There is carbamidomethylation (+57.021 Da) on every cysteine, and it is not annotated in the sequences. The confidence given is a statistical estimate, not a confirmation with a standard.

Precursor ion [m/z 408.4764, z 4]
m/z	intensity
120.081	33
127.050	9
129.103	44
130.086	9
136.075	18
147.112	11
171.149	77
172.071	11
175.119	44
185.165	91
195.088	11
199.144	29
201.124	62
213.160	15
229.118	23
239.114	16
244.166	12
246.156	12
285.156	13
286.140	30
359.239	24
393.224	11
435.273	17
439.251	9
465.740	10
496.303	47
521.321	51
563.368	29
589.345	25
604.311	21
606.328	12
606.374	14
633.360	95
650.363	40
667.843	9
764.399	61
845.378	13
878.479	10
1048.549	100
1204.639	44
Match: VVVEGVGNLMHHIAR
ID confidence: 99%
Competing matches: none found
Theoretical neutral mass: 1629.8773 Da; Error: -0.5 ppm; Intensity explained: 55%; Neutral mass: 1629.876 Da; Order taken from the database: V3-E4, G5-V6, G7-L9
Marked peaks: {"175.119": "y1 +R", "246.156": "y2 +A", "359.239": "y3 +I", "496.303": "y4 +H", "633.360": "y5 +H", "764.399": "y6 +M", "1048.549": "y9 +GNL", "1204.639": "y11 +GV", "199.144": "b2 +VV", "171.149": "a2", "172.071": "int. GN", "201.124": "int. VE-CO", "229.118": "int. VE", "285.156": "int. GNL", "286.140": "int. VEG"}

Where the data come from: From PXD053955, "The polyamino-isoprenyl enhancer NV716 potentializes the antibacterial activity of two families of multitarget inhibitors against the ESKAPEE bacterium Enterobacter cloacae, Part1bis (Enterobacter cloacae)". This one is from Enterobacter cloacae. Conditions of this sample: strain: ATCC 23355; material: cell lysate; extract: streptavidin enrichment of click-labelled proteins. Protease: trypsin. The mass spectrometer used for acquisition was Q Exactive Plus. Peaks come from MaxQuant's processed lists, in which most multiply charged fragments are given as 1+.